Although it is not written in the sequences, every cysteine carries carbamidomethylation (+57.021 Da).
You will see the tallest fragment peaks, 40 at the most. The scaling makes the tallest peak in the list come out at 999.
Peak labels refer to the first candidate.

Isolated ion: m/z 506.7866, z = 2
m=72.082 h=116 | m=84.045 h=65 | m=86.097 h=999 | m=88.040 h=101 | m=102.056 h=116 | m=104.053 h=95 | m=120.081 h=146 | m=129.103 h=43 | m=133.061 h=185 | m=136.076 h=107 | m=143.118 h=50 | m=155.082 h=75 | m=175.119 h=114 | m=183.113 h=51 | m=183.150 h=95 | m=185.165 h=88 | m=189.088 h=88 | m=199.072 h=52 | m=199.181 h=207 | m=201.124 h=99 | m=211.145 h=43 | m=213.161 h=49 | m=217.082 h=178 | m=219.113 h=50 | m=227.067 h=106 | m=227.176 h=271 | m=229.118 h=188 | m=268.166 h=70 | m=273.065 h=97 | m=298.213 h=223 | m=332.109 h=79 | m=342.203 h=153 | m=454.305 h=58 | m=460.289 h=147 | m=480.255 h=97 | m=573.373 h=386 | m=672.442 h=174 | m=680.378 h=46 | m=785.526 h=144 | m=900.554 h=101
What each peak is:
y(1) 133.061
b(2) 227.176
b(3) 298.213
b(5) 454.305
y(3)-NH3 332.109
a(2) 199.181
int. GPL 268.166
imm. V 72.082
imm. E-H2O 84.045
imm. L/I 86.097
imm. E 102.056
Top candidate: LLAVGPLSEN
Estimated probability: 65%
Could also be: none in contention
Measured neutral mass: 1011.559 Da

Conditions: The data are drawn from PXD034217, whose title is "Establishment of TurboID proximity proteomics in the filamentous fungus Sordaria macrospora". The sample material stems from Sordaria macrospora. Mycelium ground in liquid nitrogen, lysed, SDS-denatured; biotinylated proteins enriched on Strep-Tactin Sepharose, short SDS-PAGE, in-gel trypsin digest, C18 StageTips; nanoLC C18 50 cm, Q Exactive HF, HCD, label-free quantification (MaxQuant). The sample: material: mycelium; medium: Sordaria Westergaard's medium with 50 nM biotin and 40 mg/L arginine; time: 4 days growth; treatment: biotin boost 10 µM, 30 min; extract: biotin affinity purification (Strep-Tactin). Protease used: trypsin. Which instrument? Q Exactive HF. Multiply charged fragments may be listed at their singly charged m/z, since the data were charge-deconvoluted.